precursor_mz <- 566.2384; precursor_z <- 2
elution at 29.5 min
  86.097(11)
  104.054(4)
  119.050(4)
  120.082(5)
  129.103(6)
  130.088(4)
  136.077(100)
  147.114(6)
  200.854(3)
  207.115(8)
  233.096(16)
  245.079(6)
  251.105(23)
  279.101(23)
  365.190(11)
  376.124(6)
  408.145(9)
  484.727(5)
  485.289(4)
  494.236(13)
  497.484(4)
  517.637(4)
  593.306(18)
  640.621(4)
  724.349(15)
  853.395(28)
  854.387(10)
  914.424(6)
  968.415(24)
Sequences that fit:
  YDEMVEAM[Oxidation]K 99%
Modified residues: oxidation on M8; Calculated monoisotopic mass: 1130.4624 Da; Precursor mass error: -0.1 ppm; Intensity explained: 78%; Cleavages seen: 7 of 8; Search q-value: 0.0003; Order not fixed by the main ion series: A7-M8
Labelled peaks:
  136.077 imm Y
  853.395 y7
  968.415 y8
  279.101 b2
  251.105 a2
  593.306 y5
  724.349 y6
  494.236 y4
  365.190 y3
  408.145 b3
  129.103 y1-H2O
  376.124 internal-DEM
  245.079 internal-DE
  147.114 y1
  130.088 y1-NH3
  104.054 imm M

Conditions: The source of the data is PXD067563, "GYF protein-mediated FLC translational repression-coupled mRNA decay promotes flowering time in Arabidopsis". organism=Arabidopsis thaliana. GFP-Trap immunoprecipitation followed by mass spectrometry was used to identify proteins interacting with the GYF1 protein, which regulates FLC mRNA decay and translation and thereby flowering time in Arabidopsis. One-week-old gyf-1 seedlings complemented with pGYF1-GYF1-GFP were compared with wild-type seedlings lacking the GFP fusion, which served as a background control. Experimental condition: material: seedlings; time: 1 week old; genotype: gyf-1 complemented with pGYF1-GYF1-GFP; treatment: GFP-Trap pull-down; extract: GFP-Trap immunoprecipitate, on-bead digest. The proteins underwent trypsin digestion. The measurements used Orbitrap Eclipse as the mass spectrometer and HCD for fragmentation.